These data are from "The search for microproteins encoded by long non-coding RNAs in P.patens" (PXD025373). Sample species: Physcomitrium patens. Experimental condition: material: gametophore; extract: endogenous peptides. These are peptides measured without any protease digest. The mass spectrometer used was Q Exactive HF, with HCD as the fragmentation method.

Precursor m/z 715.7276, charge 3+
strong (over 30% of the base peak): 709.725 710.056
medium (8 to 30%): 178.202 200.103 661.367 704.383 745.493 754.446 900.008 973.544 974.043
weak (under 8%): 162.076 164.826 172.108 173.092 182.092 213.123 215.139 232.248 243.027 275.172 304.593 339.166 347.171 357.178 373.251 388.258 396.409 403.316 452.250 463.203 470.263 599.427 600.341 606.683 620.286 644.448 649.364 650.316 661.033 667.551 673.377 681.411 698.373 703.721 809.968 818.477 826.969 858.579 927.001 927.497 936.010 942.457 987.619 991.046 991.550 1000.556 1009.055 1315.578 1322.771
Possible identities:
* QAFYQGKYTAEITKKLKQ (prob. 0.99)
Elemental formula: C99H157N25O28 | Monoisotopic mass: 2144.1630 Da | Matched intensity: 67% | Cleavages seen: 12 of 17 | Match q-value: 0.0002 | From protein: NAD(P)H dehydrogenase (quinone) (LOC112287607, A9RW94)
Explained peaks: 172.108 [a2+], 173.092 [TA internal], 182.092 [b2-H2O+], 200.103 [b2+], 215.139 [IT internal], 275.172 [y2+], 347.171 [b3+], 373.251 [y6++], 388.258 [y3+], 600.341 [y15+++], 620.286 [b5-H2O+], 644.448 [y5+], 649.364 [y16+++], 709.725 [precursor-H2O+++], 710.056 [precursor-NH3+++], 745.493 [y6+], 754.446 [y13++], 809.968 [y14-NH3++], 818.477 [y14++], 858.579 [y7+], 900.008 [y15++], 927.001 [b16-H2O++], 927.497 [b16-NH3++], 936.010 [b16++], 973.544 [y16++], 987.619 [y8+], 991.046 [b17-H2O++], 991.550 [b17-NH3++], 1000.556 [y17-NH3++], 1009.055 [y17++], 1322.771 [y11+]